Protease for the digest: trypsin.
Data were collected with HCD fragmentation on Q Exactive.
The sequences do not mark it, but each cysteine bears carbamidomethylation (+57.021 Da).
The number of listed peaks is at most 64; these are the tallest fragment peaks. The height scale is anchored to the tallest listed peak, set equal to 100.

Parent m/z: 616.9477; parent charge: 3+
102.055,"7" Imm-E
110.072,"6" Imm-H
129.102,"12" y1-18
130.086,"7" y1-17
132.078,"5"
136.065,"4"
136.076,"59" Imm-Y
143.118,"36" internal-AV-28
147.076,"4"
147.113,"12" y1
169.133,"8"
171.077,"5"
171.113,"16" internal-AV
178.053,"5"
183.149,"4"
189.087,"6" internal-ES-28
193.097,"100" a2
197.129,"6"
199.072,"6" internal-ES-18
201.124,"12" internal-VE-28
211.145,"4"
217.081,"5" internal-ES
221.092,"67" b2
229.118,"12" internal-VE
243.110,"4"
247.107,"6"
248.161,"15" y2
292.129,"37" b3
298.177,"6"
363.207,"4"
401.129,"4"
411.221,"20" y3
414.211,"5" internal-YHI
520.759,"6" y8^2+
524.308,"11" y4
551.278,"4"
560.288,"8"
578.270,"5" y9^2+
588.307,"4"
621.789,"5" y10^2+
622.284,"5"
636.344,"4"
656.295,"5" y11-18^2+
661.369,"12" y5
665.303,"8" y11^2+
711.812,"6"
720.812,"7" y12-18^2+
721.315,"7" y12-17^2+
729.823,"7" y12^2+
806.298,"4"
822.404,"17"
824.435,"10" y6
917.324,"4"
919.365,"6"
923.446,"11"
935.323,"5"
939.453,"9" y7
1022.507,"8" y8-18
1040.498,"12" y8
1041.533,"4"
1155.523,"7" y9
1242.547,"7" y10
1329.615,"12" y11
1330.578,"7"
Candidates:
#1 GYAVESSDTDYHIYTK [very strong, 99%]
Formula: C82H117N19O30
Theoretical neutral mass: 1847.8214 Da
Intensity explained: 78%
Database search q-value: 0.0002
Stretches of unproven order: G1-Y2